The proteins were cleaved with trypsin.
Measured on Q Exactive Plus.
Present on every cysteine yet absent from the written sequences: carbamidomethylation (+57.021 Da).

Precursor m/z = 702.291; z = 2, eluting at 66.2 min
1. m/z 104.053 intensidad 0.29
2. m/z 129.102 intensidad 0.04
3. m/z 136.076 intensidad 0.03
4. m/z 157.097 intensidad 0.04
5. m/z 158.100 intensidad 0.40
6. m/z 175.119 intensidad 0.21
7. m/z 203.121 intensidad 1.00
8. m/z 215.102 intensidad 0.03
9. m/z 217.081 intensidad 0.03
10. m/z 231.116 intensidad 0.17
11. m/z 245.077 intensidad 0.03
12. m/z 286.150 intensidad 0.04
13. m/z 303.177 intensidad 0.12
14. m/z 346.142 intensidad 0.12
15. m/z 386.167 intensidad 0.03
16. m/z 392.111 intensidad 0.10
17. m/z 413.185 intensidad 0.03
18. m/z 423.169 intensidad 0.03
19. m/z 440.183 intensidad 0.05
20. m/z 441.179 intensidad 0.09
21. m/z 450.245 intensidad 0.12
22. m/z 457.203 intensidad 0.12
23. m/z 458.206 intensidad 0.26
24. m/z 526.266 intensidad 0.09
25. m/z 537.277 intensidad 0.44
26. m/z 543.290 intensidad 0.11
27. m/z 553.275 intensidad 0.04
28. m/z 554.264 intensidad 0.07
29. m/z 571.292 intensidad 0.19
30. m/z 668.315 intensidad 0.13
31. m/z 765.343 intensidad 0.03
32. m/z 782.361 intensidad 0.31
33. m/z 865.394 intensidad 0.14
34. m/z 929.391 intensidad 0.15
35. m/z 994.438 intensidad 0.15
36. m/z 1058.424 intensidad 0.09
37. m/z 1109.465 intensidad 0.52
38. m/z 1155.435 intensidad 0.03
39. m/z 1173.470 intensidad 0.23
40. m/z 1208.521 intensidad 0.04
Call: MVDEM[Oxidation]NMSFQR
How sure: very strong
Intensity explained: 71% | Bond coverage: 9 of 10 | Neutral mass: 1402.567 Da | Order not shown by the fragments: M1-V2
Matched peaks: immonium M = 104.053, y1 = 175.119, a2 = 203.121, int. VD = 215.102, int. DE-CO = 217.081, b2 = 231.116, int. DE = 245.077, y2-NH3 = 286.150, y2 = 303.177, b3 = 346.142, int. DEM[Oxidation] = 392.111, y3 = 450.245, y4 = 537.277, y5 = 668.315, y6 = 782.361, y7-CH4SO = 865.394, y7 = 929.391, y8-CH4SO = 994.438, y9-CH4SO = 1109.465, y9 = 1173.470